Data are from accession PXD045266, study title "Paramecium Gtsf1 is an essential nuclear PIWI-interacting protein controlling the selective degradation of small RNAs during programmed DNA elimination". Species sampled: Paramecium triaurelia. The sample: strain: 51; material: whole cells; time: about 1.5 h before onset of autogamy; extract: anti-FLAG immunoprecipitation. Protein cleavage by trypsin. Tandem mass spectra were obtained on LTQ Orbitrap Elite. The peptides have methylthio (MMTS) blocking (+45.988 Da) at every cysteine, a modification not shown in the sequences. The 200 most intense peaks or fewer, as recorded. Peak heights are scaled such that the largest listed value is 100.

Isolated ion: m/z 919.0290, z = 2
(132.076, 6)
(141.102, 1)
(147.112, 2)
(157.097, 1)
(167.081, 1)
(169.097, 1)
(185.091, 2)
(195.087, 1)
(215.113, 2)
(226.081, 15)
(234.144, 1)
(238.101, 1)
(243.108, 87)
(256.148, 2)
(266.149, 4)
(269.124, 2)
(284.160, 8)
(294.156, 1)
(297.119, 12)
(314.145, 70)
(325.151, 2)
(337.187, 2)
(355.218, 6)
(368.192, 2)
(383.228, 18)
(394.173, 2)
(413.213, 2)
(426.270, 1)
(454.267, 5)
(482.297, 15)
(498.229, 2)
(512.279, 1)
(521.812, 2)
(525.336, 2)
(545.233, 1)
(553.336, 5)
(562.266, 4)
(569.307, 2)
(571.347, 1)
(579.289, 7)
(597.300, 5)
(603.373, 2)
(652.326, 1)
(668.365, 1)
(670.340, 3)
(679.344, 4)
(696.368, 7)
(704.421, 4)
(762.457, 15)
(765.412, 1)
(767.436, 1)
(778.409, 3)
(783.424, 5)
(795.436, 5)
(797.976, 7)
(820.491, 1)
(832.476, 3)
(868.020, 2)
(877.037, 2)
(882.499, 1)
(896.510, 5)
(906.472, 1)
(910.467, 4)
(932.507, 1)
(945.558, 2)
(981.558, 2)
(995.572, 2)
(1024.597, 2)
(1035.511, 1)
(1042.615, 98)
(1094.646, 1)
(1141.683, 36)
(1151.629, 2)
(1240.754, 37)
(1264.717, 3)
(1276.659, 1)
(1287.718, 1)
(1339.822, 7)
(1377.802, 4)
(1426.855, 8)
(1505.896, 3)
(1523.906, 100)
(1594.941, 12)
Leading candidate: NQAPSVVVPLQTTELIK (99%)
Calculated mass: 1836.0357 Da
Intensity explained: 87%
Protein match: Uncharacterized protein (POCTA_138.1.T0090058, A0A8S1SCR8)
Observed mass: 1836.043 Da
Stretches of unproven order: N1-Q2, T13-I16
Peak labels: 141.102 -> int. AP-CO; 147.112 -> y1+; 157.097 -> int. PS-CO; 167.081 -> int. PS-H2O; 169.097 -> int. AP; 185.091 -> int. PS; 215.113 -> a2+; 226.081 -> b2-NH3+; 243.108 -> b2+; 266.149 -> int. PSV-H2O; 284.160 -> int. PSV; 297.119 -> b3-NH3+; 314.145 -> b3+; 383.228 -> int. PSVV; 394.173 -> b4-NH3+; 482.297 -> int. PSVVV; 498.229 -> b5+; 521.812 -> y9++; 569.307 -> a6+; 571.347 -> y10++; 579.289 -> b6-H2O+; 597.300 -> b6+; 603.373 -> y5+; 670.340 -> int. PLQTTE; 679.344 -> b7-NH3+; 696.368 -> b7+; 704.421 -> y6+; 762.457 -> y14++; 767.436 -> a8+; 778.409 -> b8-NH3+; 795.436 -> b8+; 797.976 -> y15++; 832.476 -> y7+; 945.558 -> y8+; 1024.597 -> y9-H2O+; 1042.615 -> y9+; 1141.683 -> y10+; 1240.754 -> y11+; 1339.822 -> y12+; 1426.855 -> y13+; 1505.896 -> y14-H2O+; 1523.906 -> y14+; 1594.941 -> y15+